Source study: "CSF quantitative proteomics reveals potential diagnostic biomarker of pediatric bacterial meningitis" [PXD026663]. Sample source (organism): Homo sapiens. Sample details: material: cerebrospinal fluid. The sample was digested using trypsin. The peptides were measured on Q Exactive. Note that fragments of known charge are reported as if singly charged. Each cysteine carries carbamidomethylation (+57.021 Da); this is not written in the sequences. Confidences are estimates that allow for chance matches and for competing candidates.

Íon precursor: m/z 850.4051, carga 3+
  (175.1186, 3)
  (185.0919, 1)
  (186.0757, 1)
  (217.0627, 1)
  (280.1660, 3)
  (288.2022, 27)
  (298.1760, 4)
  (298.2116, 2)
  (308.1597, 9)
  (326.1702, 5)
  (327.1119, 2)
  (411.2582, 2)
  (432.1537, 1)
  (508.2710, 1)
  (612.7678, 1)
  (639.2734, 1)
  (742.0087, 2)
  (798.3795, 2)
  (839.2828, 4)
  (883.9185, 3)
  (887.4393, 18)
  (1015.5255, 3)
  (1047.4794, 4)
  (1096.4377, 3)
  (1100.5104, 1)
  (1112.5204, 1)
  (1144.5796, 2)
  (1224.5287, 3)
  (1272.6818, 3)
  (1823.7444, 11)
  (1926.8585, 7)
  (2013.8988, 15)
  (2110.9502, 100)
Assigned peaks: [(175.1186, "y1"), (288.2022, "y2"), (887.4393, "y7"), (1015.5255, "y8"), (508.2710, "y8²⁺"), (1144.5796, "y9"), (1272.6818, "y10"), (883.9185, "y14²⁺"), (1926.8585, "y15"), (2013.8988, "y16"), (2110.9502, "y17"), (1112.5204, "y18²⁺"), (326.1702, "b3"), (308.1597, "b3-H2O"), (185.0919, "a2"), (298.1760, "a3"), (411.2582, "int(ILPS)"), (432.1537, "int(PSCS)")]
Shortlist:
  [-17.0265]-QTILPSCSYEDKEKPNCLDLR (secure, 99%)
PTMs: cyclisation to pyroglutamate on the N-terminus | Mass error: -0.1 ppm | Intensity explained: 84% | Cleavages seen: 11 of 20 | Precursor neutral mass: 2548.193 Da